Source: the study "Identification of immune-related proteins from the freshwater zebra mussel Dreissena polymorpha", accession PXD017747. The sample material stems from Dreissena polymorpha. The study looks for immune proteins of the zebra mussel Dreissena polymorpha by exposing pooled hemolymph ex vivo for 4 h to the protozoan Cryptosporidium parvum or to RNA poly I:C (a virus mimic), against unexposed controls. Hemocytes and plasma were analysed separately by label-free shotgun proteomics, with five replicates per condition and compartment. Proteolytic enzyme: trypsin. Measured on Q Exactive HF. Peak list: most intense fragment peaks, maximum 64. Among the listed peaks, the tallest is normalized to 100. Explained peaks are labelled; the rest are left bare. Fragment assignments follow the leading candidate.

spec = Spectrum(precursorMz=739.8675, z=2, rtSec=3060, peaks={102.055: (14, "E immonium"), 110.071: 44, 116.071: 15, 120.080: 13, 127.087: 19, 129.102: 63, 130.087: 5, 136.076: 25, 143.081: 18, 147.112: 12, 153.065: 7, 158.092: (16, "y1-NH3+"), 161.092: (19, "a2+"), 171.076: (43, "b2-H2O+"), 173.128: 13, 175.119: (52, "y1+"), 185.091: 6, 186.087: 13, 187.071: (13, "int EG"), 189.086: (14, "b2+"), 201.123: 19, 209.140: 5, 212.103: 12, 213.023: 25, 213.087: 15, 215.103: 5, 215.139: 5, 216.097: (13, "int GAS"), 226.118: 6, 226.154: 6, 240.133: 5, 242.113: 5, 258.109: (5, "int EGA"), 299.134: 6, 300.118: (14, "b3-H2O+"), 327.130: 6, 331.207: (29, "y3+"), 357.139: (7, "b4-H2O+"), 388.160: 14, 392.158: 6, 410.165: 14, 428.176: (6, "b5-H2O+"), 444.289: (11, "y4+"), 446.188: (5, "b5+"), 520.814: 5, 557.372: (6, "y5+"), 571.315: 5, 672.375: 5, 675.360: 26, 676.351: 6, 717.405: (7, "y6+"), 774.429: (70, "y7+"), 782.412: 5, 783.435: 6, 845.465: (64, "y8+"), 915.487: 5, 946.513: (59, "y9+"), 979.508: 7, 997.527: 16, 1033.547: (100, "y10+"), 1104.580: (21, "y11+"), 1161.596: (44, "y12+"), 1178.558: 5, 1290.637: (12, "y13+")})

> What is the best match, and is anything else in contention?
STEGASTAGC(+57.02)LLGVR
Confidence: 99%

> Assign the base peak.
The ion y10+ gives the peak at m/z 1033.547; it corresponds to the last 10 residues (STAGCLLGVR), charge 1+.

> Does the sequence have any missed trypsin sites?
None were missed.